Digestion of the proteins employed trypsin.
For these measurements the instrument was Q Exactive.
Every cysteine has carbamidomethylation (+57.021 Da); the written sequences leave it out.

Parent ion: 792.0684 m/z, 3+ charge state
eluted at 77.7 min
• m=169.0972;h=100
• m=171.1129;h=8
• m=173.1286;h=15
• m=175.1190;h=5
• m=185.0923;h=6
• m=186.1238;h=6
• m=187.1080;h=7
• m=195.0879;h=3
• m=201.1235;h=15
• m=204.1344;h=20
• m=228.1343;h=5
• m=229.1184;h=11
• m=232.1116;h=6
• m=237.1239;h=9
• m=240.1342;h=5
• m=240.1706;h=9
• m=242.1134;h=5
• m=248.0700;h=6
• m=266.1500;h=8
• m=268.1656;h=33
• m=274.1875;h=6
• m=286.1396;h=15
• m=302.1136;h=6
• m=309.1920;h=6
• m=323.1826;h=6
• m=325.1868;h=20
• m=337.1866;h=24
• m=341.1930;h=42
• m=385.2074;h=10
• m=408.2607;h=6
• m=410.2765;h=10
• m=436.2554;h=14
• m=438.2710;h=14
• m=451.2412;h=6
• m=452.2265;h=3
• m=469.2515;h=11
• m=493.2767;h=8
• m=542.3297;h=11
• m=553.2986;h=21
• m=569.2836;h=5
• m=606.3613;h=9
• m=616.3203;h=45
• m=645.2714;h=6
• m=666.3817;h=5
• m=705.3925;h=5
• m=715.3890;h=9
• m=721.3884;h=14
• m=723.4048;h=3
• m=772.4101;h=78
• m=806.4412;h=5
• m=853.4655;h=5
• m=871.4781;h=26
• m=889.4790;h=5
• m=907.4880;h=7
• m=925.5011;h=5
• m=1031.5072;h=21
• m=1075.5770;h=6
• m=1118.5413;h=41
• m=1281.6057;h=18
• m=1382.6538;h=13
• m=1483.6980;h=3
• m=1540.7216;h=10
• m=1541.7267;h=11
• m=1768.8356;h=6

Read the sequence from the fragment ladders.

Precursor m/z 792.0684, charge 3+, neutral mass 2373.183 Da.

y series read C-terminus first; origin at water plus a proton (19.018):
y2 204.1344: +185.1166 = maybe G + K; order not shown
y3 341.1930: +137.0586 = H
y4 469.2515: +128.0585 = Q
y5 616.3203: +147.0688 = F
y6 715.3890: +99.0687 = V
y7 772.4101: +57.0211 = G
y8 871.4781: +99.0680 = V
y9 1031.5072: +160.0291 = C(+57.02)
y10 1118.5413: +87.0341 = S
y11 1281.6057: +163.0644 = Y
y12 1382.6538: +101.0481 = T
y13 1483.6980: +101.0442 = T
y14 1540.7216: +57.0236 = G
y16 1768.8356: +228.1140 = maybe D + L/I, or E + V; order not shown
Taking the last y ion from MH+ leaves 605.36 = an unread stretch

Take a proton (1.007) as the start and read the b series from the N-terminus:
b2 169.0972: +168.0899 = maybe A + P; order not shown
b3 266.1500: +97.0528 = P
b4 337.1866: +71.0366 = A
b5 436.2554: +99.0688 = V
b6 493.2767: +57.0213 = G
b7 606.3613: +113.0846 = L/I
b8 721.3884: +115.0271 = D

Given the precursor mass, the b ion at 721.3884 and the y ion at 1540.7216 break bonds that are 113.09 apart: L/I

Putting the steps together: (168.0899 Da)PAVGLDLGTTYSCVGVFQH(185.1166 Da). This is not a full sequence. Leu and Ile weigh the same, so both are written L.

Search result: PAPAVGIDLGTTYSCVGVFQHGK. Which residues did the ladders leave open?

168.0899 Da is PA, whose residues add up to 168.090.
185.1166 Da is GK, whose residues add up to 185.116.
The whole peptide comes to 2373.179 Da, against 2373.183 measured.

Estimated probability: 99%
Matched peaks: 204.13 = y2, 341.19 = y3, 469.25 = y4, 616.32 = y5, 715.39 = y6, 772.41 = y7, 871.48 = y8, 1031.51 = y9, 1118.54 = y10, 1281.61 = y11, 1382.65 = y12, 1483.70 = y13, 1540.72 = y14, 1768.84 = y16, 169.10 = b2, 266.15 = b3, 337.19 = b4, 436.26 = b5, 493.28 = b6, 606.36 = b7, 721.39 = b8, 186.12 = y2-H2O, 187.11 = y2-NH3, 323.18 = y3-H2O, 451.24 = y4-H2O, 452.23 = y4-NH3, 1075.58 = b12-H2O, 309.19 = a4, 408.26 = a5, 171.11 = internal AV, 195.09 = internal HG, 201.12 = internal ID-CO, 228.13 = internal AVG, 229.12 = internal ID, 240.13 = internal APA, 248.07 = internal SC, 268.17 = internal PAV, 286.14 = internal GID, 325.19 = internal PAVG, 385.21 = internal VGID, 438.27 = internal PAVGI, 553.30 = internal PAVGID, 1541.73 = y14 isotope